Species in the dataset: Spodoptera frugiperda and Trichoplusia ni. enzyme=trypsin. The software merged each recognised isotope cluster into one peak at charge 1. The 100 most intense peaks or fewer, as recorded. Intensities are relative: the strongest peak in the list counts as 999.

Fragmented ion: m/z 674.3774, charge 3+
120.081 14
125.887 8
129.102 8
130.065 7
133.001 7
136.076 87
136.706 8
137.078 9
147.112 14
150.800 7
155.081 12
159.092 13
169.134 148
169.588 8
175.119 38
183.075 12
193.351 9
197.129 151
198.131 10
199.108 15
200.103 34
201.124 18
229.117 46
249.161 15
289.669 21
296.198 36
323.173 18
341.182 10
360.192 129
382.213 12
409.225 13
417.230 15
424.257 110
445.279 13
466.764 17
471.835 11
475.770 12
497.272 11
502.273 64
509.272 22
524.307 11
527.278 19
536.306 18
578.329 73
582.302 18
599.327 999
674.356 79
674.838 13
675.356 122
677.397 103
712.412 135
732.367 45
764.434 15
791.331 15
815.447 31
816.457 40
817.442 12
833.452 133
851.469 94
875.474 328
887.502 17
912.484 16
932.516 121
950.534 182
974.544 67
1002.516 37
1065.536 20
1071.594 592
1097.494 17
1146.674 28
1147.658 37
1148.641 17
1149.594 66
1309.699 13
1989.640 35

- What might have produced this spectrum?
  PVVQPGVSSVPVYLPGAAQR
Conf.: 99%

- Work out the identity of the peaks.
  136.08 -> Y immonium; 137.08 -> Y immonium+i; 155.08 -> int(PG); 169.13 -> a(2); 175.12 -> y(1); 197.13 -> b(2); 198.13 -> b(2)+i; 200.10 -> int(AQ); 296.20 -> b(3); 341.18 -> int(PGVS); 360.19 -> int(PVY); 424.26 -> b(4); 502.27 -> y(5); 536.31 -> y(10)^2; 578.33 -> b(6); 582.30 -> y(6)-NH3; 599.33 -> y(6); 677.40 -> b(7); 712.41 -> y(7); 764.43 -> b(8); 833.45 -> b(9)-H2O; 851.47 -> b(9); 875.47 -> y(8); 932.52 -> b(10)-H2O; 950.53 -> b(10); 974.54 -> y(9); 1071.59 -> y(10)

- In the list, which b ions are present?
  b2, b3, b4, b6, b7, b8, b9 and b10.